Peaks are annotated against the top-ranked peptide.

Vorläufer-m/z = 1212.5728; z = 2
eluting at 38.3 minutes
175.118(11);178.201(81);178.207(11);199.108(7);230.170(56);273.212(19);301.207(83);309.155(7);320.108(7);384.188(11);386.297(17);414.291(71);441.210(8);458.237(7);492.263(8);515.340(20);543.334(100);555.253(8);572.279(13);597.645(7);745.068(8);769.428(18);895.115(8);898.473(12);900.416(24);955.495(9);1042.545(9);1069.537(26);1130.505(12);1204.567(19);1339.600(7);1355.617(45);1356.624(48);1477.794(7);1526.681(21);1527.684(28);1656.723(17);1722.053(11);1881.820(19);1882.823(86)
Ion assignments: 543.334 [b3], 301.207 [b1], 414.291 [b2], 230.170 [cleaved tag], 1356.624 [y12 M+1], 1355.617 [y12], 1527.684 [y14 M+1], 1069.537 [b8], 900.416 [y8], 1526.681 [y14], 515.340 [a3], 273.212 [a1], 1881.820 [y17], 769.428 [b5], 386.297 [a2], 572.279 [y5], 1130.505 [y10], 898.473 [b6], 384.188 [y3-NH3], 175.118 [y1], 955.495 [b7], 441.210 [y4-NH3], 555.253 [y5-NH3], 458.237 [y4]
Matches:
* [+229.1629]-ALEPEEGNPQTEAQENGPER	99%
Mods: a TMT 6/10/11-plex tag on the N-terminus
Formula: C97[13C]4H159N28[15N]O40
Precursor mass error: -3.8 ppm
Intensity explained: 70%
Backbone bonds with an ion: 12 of 19
From protein: 17S U2 SnRNP complex component HTATSF1 (Htatsf1, Q8BGC0)
Location: 481-500
Organism: Mus musculus

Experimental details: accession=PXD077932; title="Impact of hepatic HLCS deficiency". Species sampled: Mus musculus. Sample details: run type: fraction series; material: liver; genotype: Hlcs floxed; time: 24 h fasted; tmt mix: eGFP-injected control and iCre-injected Hlcs liver knockout; fraction: 17. Proteins were digested with trypsin. Mass spectrometer Orbitrap Fusion Lumos, fragmentation HCD.